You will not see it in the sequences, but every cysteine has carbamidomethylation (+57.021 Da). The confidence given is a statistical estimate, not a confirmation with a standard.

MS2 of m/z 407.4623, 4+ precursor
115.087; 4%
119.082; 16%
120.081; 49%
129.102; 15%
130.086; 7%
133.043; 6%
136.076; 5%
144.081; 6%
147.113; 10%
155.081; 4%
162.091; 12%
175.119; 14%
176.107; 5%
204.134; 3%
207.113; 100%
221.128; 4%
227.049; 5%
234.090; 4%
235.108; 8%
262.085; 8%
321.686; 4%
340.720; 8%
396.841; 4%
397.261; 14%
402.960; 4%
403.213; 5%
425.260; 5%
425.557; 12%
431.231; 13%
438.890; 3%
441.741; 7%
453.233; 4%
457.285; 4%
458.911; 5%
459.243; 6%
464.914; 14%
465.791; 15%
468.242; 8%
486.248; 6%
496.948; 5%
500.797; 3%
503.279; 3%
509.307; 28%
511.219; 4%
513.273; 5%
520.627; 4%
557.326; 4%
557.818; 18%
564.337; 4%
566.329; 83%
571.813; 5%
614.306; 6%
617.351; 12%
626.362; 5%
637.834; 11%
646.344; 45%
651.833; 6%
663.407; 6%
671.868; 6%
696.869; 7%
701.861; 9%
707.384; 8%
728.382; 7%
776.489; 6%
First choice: SFTCNSHLVRHLR
Reliability: confident, 99%
PTMs: only the fixed ones | Molecular formula: C69H111N25O19S | Precursor error: -0.5 ppm | Explained intensity: 67% | Bond coverage: 9 of 12 | Protein: Zinc finger protein 202 (ZNF202, O95125) | Residues: 405-417 | Taxon: Homo sapiens | Neutral mass: 1625.820 Da | Stretches of unproven order: S1-F2, V9-R10, H11-L12
Fragment annotation: y1+ = 175.119; y3+ = 425.260; y5++ = 340.720; y6++ = 397.261; y7++ = 465.791; y8++ = 509.307; y9++ = 566.329; y10++ = 646.344; y10+++ = 431.231; y11++ = 696.869; y11+++ = 464.914; b2+ = 235.108; y4-NH3+ = 564.337; y5-NH3+ = 663.407; y6-NH3+ = 776.489; y8-NH3++ = 500.797; y9-H2O++ = 557.326; y9-NH3++ = 557.818; y10-NH3++ = 637.834; a2+ = 207.113; precursor-H2O++++ = 402.960; int. TC-CO = 234.090; int. TC = 262.085; imm(F) = 120.081; imm(C(cam)) = 133.043; precursor-H2O++++ M+1 = 403.213

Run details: Derived from Homo sapiens. Peptides were produced with trypsin as the protease. The technique used to fragment the peptides was HCD.